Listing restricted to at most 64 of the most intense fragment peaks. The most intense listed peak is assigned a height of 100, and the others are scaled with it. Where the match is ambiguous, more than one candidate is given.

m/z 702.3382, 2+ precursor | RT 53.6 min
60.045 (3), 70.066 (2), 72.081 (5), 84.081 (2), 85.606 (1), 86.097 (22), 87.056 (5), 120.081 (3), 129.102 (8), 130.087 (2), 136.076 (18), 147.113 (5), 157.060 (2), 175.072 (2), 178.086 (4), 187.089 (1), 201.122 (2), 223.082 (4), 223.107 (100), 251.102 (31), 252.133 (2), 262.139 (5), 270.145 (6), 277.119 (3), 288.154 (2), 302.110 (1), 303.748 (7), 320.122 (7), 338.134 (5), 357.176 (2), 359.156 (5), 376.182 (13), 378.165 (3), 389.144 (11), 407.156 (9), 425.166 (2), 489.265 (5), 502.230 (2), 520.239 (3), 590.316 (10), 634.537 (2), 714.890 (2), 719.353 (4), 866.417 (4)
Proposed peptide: SYSSIFETLNDK
Estimated confidence: 99%
PTMs: none | Elemental formula: C62H94N14O23 | Mass error: +0.2 ppm | Cleavages seen: 10 of 11 | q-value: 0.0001 | Source protein: ribonucleoside-diphosphate reductase (nrdF, A0A3F3HC31) | Protein positions: 109-120 | Protein's organism: Fructobacillus tropaeoli | Measured neutral mass: 1402.662 Da | Order not fixed by the main ion series: S1-Y2
Peak identities:
a(1) 60.045
imm K-NH3 84.081
imm L/I 86.097
imm N 87.056
imm F 120.081
y(1)-H2O 129.102
y(1)-NH3 130.087
imm Y 136.076
y(1) 147.113
internal-SS-H2O 157.060
internal-SS 175.072
internal-SI 201.122
a(2) 223.107
b(2) 251.102
y(2) 262.139
internal-SSI-H2O 270.145
internal-FE 277.119
internal-SSI 288.154
b(3)-H2O 320.122
b(3) 338.134
y(3)-NH3 359.156
y(3) 376.182
internal-FET 378.165
b(4)-H2O 407.156
b(4) 425.166
y(4) 489.265
b(5)-H2O 520.239
y(5) 590.316
y(6) 719.353
y(7) 866.417

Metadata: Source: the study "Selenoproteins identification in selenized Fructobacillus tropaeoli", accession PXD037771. The biological source of the sample is Fructobacillus tropaeoli. Conditions of this sample: strain: CRL 2034; material: cell-free extract; medium: MRSf; time: 24 h growth; extract: size-exclusion chromatography selenium peak fraction, trypsin digest. The proteins underwent trypsin digestion. Data were collected with HCD fragmentation on Q Exactive HF.